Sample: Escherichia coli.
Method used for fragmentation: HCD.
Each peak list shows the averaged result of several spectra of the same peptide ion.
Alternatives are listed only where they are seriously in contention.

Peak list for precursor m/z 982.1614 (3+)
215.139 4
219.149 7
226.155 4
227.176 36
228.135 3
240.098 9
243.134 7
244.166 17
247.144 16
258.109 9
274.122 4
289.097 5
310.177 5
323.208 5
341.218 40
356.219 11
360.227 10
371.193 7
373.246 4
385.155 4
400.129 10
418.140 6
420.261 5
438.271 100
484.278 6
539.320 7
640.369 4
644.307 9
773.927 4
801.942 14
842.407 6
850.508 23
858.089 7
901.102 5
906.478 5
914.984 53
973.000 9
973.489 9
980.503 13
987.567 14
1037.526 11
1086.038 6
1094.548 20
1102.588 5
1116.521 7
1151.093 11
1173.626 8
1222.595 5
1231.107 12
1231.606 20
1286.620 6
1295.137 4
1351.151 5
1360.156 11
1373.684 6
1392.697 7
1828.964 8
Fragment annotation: 244.17 = y2 +PK | 341.22 = y3 +P | 438.27 = y4 +P | 539.32 = y5 +T | 640.37 = y6 +T | 850.51 = y8 +PL | 987.57 = y9 +H | 1102.59 = y10 +D | 1173.63 = y11 +A | 801.94 = y15²⁺ | 1828.96 = y17 +PE | 914.98 = y17²⁺ | 980.50 = y18²⁺ +M | 1037.53 = y19²⁺ +N | 1094.55 = y20²⁺ +N | 1151.09 = y21²⁺ +L | 1231.11 = y22²⁺ +C[+57.0215] | 1295.14 = y23²⁺ +Q | 227.18 = b2 +IL | 356.22 = b3 +E | 484.28 = b4 +Q | 644.31 = b5 +C[+57.0215] | 1116.52 = b9 | 1351.15 = b24²⁺ | 226.16 = y2-H2O | 323.21 = y3-H2O | 420.26 = y4-H2O | 906.48 = y17-NH3²⁺ | 1086.04 = y20-NH3²⁺ | 1222.60 = y22-NH3²⁺ | 1286.62 = y23-NH3²⁺ | 215.14 = int(LT) | 228.14 = int(LN) | 240.10 = int(EQ-H2O) | 243.13 = int(LE) | 258.11 = int(EQ) | 274.12 = int(C[+57.0215]L) | 289.10 = int(QC[+57.0215]) | 371.19 = int(LEQ) | 400.13 = int(EQC[+57.0215]-H2O) | 418.14 = int(EQC[+57.0215]) | 1231.61 = y22²⁺ M+1
Candidates:
#1 ILEQC[+57.0215]LNNMPEGPFKADHPLTTPPPK [secure]
Chemical formula: C131H206N34O39S2
Calculated mass: 2943.4623 Da
Bond coverage: 18 of 25
Source protein: NADH-quinone oxidoreductase subunit C/D (nuoC, P33599)
Protein positions: 476-501
Protein's organism: Escherichia coli
Order not shown by the fragments: P10-E11, G12-K15, P19-L20, P25-K26